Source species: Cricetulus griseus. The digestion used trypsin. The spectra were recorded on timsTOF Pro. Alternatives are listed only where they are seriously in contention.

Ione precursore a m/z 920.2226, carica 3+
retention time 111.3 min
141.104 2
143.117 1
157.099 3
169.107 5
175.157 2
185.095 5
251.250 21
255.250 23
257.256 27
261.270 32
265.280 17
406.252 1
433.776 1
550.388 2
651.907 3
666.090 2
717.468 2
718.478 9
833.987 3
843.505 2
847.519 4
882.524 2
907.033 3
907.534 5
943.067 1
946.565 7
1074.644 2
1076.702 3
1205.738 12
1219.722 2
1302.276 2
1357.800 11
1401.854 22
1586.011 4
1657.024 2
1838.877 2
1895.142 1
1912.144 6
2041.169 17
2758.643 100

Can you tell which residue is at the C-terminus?
K, lysine.

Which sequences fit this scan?
[+304.2071]-EK[+304.2071]PLEPVPSVQVEPAVK[+304.2071]
Posterior probability: 0.99
Also possible: nothing close

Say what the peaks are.
433.776 [b2++], 550.388 [y2], 651.907 [b6++], 718.478 [y4], 847.519 [y5], 907.033 [b11++], 907.534 [b11++ 13C], 1074.644 [y7], 1076.702 [b4], 1205.738 [b5], 1357.800 [y10], 1401.854 [b7], 1895.142 [b12-NH3], 1912.144 [b12], 2041.169 [b13], 2758.643 [parent]

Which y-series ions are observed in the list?
y2, y4, y5, y7 and y10.